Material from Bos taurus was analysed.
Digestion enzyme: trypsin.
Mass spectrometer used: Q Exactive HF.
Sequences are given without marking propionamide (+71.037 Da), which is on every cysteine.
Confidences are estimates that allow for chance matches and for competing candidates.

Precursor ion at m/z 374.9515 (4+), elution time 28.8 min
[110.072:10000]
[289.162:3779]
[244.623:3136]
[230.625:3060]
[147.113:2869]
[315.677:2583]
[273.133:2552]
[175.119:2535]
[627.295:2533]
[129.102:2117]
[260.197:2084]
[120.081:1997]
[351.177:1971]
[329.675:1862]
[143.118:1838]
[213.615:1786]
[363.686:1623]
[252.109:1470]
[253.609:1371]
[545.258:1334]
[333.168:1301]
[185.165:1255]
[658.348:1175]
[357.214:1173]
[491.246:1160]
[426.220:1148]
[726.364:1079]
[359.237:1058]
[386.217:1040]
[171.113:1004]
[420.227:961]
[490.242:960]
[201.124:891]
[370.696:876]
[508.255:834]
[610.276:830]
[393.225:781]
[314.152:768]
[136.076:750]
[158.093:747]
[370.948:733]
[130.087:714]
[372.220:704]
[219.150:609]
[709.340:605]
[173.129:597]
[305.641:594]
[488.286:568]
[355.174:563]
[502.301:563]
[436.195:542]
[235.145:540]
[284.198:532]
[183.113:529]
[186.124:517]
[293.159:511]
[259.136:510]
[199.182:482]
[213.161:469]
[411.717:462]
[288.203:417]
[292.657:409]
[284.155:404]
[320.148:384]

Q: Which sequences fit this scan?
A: HNVHGIIVSNHGGR 99%

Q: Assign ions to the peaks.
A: 110.072 imm H | 289.162 y3 | 244.623 b4++ | 273.133 b5++ | 175.119 y1 | 627.295 y6 | 351.177 b3 | 329.675 b6++ | 143.118 internal GI-CO | 213.615 y4++ | 363.686 y7++ | 252.109 b2 | 545.258 b5 | 333.168 b3-H2O | 185.165 internal IV-CO | 658.348 b6 | 426.220 y4 | 726.364 y7 | 386.217 b7++ | 171.113 internal GI | 420.227 y8++ | 370.696 parent-NH3++++ | 610.276 y6-NH3 | 314.152 y6++ | 158.093 y1-NH3 | 370.948 parent-NH3++++ isotope | 709.340 y7-NH3 | 305.641 y6-NH3++ | 355.174 y7-NH3++ | 284.198 internal GII | 213.161 internal IV | 411.717 y8-NH3++

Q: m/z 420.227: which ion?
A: That peak, m/z 420.227, is y8++: the last 8 residues (IVSNHGGR), charge 2+.

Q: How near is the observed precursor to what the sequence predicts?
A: Using the theoretical m/z of 374.9512, one obtains an error of +0.8 ppm.

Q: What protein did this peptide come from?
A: 2-Hydroxyacid oxidase 2 (HAO2, Q3ZBW2), residues 238 to 251.